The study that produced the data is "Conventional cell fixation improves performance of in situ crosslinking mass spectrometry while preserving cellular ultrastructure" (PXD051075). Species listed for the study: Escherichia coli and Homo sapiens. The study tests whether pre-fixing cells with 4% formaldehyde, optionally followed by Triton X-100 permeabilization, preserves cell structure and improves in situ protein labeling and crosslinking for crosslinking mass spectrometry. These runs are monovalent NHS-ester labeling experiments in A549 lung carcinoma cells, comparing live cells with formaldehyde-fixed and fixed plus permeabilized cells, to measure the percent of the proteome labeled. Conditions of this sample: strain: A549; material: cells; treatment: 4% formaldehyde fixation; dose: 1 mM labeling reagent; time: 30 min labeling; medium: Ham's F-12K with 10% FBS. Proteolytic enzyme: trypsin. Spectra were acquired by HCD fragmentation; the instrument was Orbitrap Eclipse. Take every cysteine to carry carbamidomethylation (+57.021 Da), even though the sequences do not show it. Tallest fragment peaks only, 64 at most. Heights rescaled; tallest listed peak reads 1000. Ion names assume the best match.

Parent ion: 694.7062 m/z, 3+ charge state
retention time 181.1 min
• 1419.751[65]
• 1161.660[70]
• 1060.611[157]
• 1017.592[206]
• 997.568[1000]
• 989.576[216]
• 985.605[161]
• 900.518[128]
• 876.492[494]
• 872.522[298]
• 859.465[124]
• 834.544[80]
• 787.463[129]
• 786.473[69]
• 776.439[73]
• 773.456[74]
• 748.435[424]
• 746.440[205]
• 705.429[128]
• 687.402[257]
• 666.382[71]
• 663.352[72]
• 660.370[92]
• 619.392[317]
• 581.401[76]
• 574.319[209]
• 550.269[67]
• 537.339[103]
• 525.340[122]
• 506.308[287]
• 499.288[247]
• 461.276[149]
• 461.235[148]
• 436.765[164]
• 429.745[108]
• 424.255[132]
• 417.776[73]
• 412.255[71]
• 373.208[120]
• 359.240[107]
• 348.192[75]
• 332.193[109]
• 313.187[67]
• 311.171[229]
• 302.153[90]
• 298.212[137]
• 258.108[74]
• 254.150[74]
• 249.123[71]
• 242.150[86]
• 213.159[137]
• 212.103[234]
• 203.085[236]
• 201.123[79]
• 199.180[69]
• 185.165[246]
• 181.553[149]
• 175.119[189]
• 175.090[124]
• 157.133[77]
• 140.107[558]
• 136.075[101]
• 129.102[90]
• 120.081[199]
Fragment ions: 175.119 is y1+ +R, 359.240 is y2+ +K[+56.0262], 506.308 is y3+ +F, 619.392 is y4+ +L, 748.435 is y5+ +E, 876.492 is y6+ +Q, 989.576 is y7+ +I, 1060.611 is y8+ +A, 1161.660 is y9+ +T, 1419.751 is y12+ +GNS, 203.085 is b2+ +MA, 302.153 is b3+ +V, 550.269 is b5+ +TF, 663.352 is b6+ +I, 859.465 is y6-NH3+, 429.745 is y6-H2O++, 175.090 is a2+, 313.187 is internal AIQ, 348.192 is internal VTF, 373.208 is internal STAI, 461.276 is internal VTFI, 574.319 is internal ELFK[+56.0262], 120.081 is immonium F
Hits:
  MAVTFIGNSTAIQELFK[+56.0262]R | 0.90
PTMs: propionylation on K17
Chemical formula: C94H152N24O27S
Monoisotopic mass: 2081.0979 Da
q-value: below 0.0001
Source protein: Tubulin beta chain (TUBB, P07437)
Position in protein: 363-380
Order not fixed by the main ion series: M1-A2, T4-F5, G7-S9